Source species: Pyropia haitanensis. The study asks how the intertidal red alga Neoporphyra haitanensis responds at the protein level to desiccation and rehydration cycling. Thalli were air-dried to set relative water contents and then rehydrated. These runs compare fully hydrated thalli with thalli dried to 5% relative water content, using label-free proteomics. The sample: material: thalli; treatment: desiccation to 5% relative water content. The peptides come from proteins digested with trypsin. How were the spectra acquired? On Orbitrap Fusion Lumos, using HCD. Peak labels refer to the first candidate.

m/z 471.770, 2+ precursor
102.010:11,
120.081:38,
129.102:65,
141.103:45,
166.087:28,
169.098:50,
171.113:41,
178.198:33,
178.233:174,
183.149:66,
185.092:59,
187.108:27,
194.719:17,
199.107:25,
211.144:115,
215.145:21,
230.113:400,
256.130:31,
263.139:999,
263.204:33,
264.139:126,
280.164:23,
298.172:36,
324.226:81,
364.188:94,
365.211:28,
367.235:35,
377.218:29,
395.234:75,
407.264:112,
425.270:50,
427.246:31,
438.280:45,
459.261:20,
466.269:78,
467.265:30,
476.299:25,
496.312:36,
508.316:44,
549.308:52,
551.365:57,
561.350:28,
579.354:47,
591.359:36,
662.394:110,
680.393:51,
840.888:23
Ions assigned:
| m/z | ion |
|---|---|
| 166.087 | y1 |
| 263.139 | y2 |
| 364.188 | y3 |
| 169.098 | b2 |
| 256.130 | b3 |
| 466.269 | b5 |
| 579.354 | b6 |
| 680.393 | b7 |
| 459.261 | y4-H2O |
| 561.350 | b6-H2O |
| 662.394 | b7-H2O |
| 141.103 | a2 |
| 171.113 | int TP-CO |
| 183.149 | int PL-CO |
| 185.092 | int PS |
| 199.107 | int TP |
| 211.144 | int PL |
| 508.316 | int PSPLL |
| 120.081 | immonium F |
Peptide call: APSPLLTPF, probability 0.99
Modified residues: none
Formula: C46H71N9O12
Calculated monoisotopic mass: 941.5222 Da
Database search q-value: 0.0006
Precursor neutral mass: 941.525 Da
Termini: one end was not made by the enzyme